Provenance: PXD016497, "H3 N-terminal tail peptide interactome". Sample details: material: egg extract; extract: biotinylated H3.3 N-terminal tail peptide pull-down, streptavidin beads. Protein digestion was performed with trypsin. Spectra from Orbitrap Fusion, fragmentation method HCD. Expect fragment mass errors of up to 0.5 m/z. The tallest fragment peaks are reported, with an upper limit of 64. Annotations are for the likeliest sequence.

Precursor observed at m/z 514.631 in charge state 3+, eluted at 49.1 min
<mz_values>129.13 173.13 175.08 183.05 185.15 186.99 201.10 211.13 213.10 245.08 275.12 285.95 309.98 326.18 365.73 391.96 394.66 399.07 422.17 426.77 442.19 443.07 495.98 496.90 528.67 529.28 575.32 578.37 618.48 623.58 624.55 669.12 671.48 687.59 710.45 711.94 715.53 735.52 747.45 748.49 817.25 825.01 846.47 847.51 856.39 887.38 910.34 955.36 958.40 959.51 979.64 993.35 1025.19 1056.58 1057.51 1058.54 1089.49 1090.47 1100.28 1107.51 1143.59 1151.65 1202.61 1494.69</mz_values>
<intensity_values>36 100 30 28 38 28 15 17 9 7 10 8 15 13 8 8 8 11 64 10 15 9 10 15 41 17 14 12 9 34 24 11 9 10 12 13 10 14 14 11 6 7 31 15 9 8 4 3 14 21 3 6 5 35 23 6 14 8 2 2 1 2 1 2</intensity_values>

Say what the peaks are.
{"a2+": 173.13, "y9++": 528.67, "y1-H2O+": 129.13, "y9+": 1056.58, "y7+": 846.47, "b2-H2O+": 183.05, "y9+ M+1": 1057.51, "y8+": 959.51, "b2+": 201.10, "y7+ M+1": 847.51, "y6+": 747.45, "y10++": 578.37, "y2+": 275.12, "y5+": 618.48, "y12++": 671.48}

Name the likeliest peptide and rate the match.
SLGEVPIVETELKK
Confidence: firm

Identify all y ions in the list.
y2, y5, y6, y7, y8, y9, y10 and y12.

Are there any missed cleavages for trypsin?
n = 1; after K13.